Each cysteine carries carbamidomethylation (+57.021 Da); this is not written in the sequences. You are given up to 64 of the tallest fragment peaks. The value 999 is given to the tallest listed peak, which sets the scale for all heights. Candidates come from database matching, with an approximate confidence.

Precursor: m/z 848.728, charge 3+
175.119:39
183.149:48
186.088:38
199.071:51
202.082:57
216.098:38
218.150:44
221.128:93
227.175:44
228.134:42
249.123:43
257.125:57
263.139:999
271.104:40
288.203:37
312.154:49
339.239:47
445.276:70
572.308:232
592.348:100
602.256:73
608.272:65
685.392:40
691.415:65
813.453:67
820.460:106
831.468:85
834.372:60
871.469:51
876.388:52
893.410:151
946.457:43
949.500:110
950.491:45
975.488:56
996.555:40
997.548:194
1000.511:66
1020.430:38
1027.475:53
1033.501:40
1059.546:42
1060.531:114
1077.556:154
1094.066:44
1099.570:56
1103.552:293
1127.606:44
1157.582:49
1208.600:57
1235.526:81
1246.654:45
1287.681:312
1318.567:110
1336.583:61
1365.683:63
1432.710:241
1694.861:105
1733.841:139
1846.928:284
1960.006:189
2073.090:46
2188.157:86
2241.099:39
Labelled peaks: 218.150: y2 | 221.128: a2 | 228.134: GAV internal | 249.123: b2 | 445.276: y5 | 592.348: y6 | 691.415: y7 | 820.460: y8 | 834.372: b7 | 949.500: y9 | 1020.430: b9 | 1059.546: y10-18 | 1060.531: y10-17 | 1077.556: y10 | 1208.600: y11 | 1235.526: b11 | 1318.567: b12-18 | 1336.583: b12
Candidate peptides:
1. TFSFDHVADTNTMQEEVFGAVAK - secure, 99%
PTMs: none; Elemental formula: C112H166N28O38S; Calculated mass: 2543.1639 Da; Backbone bonds with an ion: 12 of 22; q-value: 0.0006; Source protein: Kinesin-like protein (NEMVEDRAFT_v1g89335, A7RPV5); Protein positions: 20-42; Precursor neutral mass: 2543.162 Da; Order taken from the database: T1-F2, S3-V7, A8-D9, T10-N11, G19-V21, A22-K23

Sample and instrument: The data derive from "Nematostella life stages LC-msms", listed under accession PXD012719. Taxon: Nematostella vectensis. Enzyme used for proteolysis: trypsin. The spectra were recorded on Q Exactive. Processing: isotope clusters collapsed and converted to charge 1; other peaks left as measured.